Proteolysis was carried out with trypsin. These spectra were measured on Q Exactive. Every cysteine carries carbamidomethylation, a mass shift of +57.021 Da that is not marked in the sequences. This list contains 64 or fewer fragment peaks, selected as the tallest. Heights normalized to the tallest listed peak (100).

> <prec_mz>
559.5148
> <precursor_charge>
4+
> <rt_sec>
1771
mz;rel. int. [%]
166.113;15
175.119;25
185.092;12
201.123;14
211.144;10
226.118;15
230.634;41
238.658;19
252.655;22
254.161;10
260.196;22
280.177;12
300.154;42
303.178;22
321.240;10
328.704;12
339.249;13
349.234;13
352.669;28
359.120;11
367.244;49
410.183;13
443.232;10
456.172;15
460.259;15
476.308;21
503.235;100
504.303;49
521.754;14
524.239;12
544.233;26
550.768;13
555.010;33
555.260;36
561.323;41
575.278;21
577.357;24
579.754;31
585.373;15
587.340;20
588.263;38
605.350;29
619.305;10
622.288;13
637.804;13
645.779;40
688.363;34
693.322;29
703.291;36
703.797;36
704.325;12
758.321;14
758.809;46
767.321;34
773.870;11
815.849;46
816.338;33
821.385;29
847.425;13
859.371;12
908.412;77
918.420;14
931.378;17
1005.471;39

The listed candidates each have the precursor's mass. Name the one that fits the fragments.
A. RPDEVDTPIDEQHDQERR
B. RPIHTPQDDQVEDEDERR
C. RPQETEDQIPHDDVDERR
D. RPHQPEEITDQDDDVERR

Option B. b and y ions matched to peaks: 5 for A, 20 for B, 6 for C and 5 for D.

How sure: 99%
Peak labels:
- 504.30: b4
- 367.24: b3
- 815.85: y13 2+
- 758.81: y12-NH3 2+
- 230.63: y3 2+
- 645.78: y10 2+
- 588.26: y9 2+
- 703.80: y11 2+ M+1
- 555.26: precursor-NH3 4+
- 703.29: y11 2+
- 767.32: y12 2+
- 555.01: precursor-H2O 4+
- 579.75: y9-NH3 2+
- 605.35: b5
- 352.67: y5 2+
- 544.23: y13 3+
- 175.12: y1
- 577.36: a5
- 252.66: b4 2+
- 303.18: b5 2+
- 476.31: a4
- 587.34: b5-H2O
- 931.38: y7-NH3
- 460.26: y3
- 166.11: y2 2+
- 226.12: PQ internal
- 456.17: PQDD internal
- 521.75: b9-H2O 2+
- 758.32: y12-H2O 2+
- 410.18: y6 2+
- 339.25: a3
- 349.23: b3-H2O
- 704.33: y5
- 524.24: y8 2+
- 359.12: QDD internal
- 254.16: b2
- 443.23: y3-NH3
- 211.14: PI internal